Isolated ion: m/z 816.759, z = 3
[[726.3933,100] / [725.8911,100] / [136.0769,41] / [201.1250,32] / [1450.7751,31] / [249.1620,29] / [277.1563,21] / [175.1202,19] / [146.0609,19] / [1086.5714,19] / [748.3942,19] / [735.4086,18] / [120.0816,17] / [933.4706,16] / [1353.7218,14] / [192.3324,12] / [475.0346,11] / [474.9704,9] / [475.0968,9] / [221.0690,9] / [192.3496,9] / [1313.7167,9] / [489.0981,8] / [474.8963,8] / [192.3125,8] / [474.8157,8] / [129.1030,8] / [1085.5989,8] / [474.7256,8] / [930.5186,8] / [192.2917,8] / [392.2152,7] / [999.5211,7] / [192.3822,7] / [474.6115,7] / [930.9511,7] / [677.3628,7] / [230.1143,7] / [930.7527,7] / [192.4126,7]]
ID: YLYTADTGLPPGLSSELSSLAHR - good, 90%
Elemental formula: C109H170N28O36
Monoisotopic mass: 2447.2333 Da
Explained intensity: 60%
Cleavages seen: 6 of 22
Specificity: one end was not made by the enzyme
Residues whose order the peaks leave open: Y1-L2, Y3-L9, P11-L13, S15-H22
Annotated peaks: {"136.08": "immonium Y", "175.12": "y1", "201.13": "LS internal", "249.16": "a2", "277.16": "b2", "677.36": "y13^2", "725.89": "y14^2", "726.39": "y14^2 M+1", "999.52": "y9", "1086.57": "y10", "1353.72": "y13", "1450.78": "y14"}

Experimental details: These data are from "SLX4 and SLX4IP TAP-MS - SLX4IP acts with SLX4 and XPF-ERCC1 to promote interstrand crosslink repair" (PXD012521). The sample was obtained from Homo sapiens. Sample details: strain: HEK293T; material: cells; treatment: mitomycin C; dose: 100 ng/ml; time: 24 h; extract: tandem affinity purification (streptavidin and S-protein beads). Peptides were produced with trypsin as the protease. The mass spectrometer used was Q Exactive, with HCD as the fragmentation method.